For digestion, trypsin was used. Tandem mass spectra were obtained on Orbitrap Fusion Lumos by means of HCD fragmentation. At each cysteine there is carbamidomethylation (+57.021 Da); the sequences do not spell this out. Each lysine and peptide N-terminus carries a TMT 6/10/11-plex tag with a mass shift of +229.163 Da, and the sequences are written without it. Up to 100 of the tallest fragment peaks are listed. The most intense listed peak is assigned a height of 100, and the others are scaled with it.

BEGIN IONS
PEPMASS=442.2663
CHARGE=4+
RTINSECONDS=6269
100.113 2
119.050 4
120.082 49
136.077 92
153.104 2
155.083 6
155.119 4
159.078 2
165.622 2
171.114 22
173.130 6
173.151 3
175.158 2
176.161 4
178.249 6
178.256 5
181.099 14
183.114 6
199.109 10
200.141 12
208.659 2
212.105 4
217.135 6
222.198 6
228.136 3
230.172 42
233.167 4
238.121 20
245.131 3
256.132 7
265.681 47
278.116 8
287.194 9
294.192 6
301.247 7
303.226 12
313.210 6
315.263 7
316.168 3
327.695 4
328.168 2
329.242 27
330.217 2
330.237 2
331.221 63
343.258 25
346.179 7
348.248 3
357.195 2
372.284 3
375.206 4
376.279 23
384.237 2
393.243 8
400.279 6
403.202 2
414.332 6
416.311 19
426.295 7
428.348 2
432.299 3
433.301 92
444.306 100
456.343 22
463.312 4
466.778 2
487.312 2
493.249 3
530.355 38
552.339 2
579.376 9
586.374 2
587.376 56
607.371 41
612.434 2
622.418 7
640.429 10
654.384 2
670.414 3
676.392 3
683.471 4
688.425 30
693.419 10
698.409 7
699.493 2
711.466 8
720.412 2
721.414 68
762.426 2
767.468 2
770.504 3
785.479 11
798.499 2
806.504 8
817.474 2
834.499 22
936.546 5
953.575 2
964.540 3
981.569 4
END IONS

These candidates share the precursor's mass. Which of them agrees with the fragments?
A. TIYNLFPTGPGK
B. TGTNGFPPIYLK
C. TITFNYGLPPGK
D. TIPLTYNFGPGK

Choice A (TIYNLFPTGPGK).

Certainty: very high
Explained peaks: {"y1": 376.279, "y2": 433.301, "y3": 530.355, "y3++": 265.681, "y4": 587.376, "y4++": 294.192, "y5": 688.425, "y6": 785.479, "y6++": 393.243, "y7++": 466.778, "b1": 331.221, "b2": 444.306, "b3": 607.371, "b4": 721.414, "b5": 834.499, "b6": 981.569, "y5-H2O": 670.414, "y6-H2O": 767.468, "y6-H2O++": 384.237, "b2-H2O": 426.295, "b5-NH3": 817.474, "b6-NH3": 964.540, "a1": 303.226, "a2": 416.311, "a3": 579.376, "a4": 693.419, "a5": 806.504, "a6": 953.575, "internal GP": 155.083, "internal TG": 159.078, "internal PT-CO": 171.114, "internal PT-H2O": 181.099, "internal PT": 199.109, "internal NL-CO": 200.141, "internal GPG": 212.105, "internal FP-CO": 217.135, "internal NL": 228.136, "internal PTG-H2O": 238.121, "internal FP": 245.131, "internal PTG": 256.132, "internal YN": 278.116, "internal FPT-H2O": 328.168, "internal FPT": 346.179, "internal NLF": 375.206, "internal FPTG": 403.202, "F immonium": 120.082, "Y immonium": 136.077, "cleaved tag": 230.172}